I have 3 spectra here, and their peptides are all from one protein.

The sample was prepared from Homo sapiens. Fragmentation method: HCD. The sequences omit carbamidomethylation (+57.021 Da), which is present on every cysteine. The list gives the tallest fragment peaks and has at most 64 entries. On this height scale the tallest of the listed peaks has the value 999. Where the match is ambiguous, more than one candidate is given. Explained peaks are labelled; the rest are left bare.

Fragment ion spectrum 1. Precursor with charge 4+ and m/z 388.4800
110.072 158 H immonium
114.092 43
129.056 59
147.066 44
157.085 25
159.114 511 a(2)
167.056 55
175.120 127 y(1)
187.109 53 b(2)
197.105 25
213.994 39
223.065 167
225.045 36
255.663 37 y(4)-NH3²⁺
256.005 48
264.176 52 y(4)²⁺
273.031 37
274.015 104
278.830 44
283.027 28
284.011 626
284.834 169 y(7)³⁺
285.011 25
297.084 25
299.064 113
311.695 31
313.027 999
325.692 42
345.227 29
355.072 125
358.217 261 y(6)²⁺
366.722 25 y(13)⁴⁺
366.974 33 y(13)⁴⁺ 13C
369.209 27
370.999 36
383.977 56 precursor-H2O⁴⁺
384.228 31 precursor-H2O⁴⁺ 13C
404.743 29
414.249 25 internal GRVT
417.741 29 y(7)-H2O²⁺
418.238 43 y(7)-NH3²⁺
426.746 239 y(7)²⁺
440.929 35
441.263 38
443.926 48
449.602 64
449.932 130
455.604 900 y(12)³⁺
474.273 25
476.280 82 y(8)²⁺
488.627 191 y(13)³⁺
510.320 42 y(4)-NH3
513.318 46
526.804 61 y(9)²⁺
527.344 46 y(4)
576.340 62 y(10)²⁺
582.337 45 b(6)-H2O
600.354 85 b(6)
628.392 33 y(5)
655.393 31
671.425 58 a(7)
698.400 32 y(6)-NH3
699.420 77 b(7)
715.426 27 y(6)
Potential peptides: {"SVGRVTVHSTPVRR": "99%"}

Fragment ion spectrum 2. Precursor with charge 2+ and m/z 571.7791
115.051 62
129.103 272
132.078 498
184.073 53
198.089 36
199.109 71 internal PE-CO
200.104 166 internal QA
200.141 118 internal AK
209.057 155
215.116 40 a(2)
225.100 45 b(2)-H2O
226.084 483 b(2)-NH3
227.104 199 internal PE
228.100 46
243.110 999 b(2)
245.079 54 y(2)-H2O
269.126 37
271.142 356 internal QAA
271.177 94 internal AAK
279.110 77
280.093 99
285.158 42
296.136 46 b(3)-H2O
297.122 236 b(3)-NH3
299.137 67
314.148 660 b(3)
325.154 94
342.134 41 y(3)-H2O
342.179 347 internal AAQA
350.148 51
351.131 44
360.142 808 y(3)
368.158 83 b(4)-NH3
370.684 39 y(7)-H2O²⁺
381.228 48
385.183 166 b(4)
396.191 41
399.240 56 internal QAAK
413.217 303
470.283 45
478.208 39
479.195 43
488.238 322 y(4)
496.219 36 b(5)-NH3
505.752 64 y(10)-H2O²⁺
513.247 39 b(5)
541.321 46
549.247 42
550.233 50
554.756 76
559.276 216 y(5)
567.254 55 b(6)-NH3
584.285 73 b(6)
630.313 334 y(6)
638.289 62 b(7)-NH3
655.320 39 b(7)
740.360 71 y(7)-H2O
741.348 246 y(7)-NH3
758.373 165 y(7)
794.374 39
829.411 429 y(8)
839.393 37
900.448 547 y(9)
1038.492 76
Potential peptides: {"NQAAQAAKPED": "99%"}

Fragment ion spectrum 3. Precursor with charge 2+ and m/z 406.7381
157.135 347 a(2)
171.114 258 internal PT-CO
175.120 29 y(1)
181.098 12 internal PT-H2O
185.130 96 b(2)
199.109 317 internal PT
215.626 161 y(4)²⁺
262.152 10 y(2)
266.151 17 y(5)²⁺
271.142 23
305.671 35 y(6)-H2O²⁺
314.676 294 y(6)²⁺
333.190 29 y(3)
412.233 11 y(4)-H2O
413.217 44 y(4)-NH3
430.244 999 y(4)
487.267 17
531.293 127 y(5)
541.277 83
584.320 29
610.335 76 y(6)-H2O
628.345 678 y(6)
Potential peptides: {"ALPTPASR": "99%"}

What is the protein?
G2 and S phase-expressed protein 1 (GTSE1, Q9NYZ3).

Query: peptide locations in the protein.
NQAAQAAKPED (118-128), SVGRVTVHSTPVRR (499-512), ALPTPASR (529-536).

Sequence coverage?
Sequence coverage is 4% (33 of 739 residues).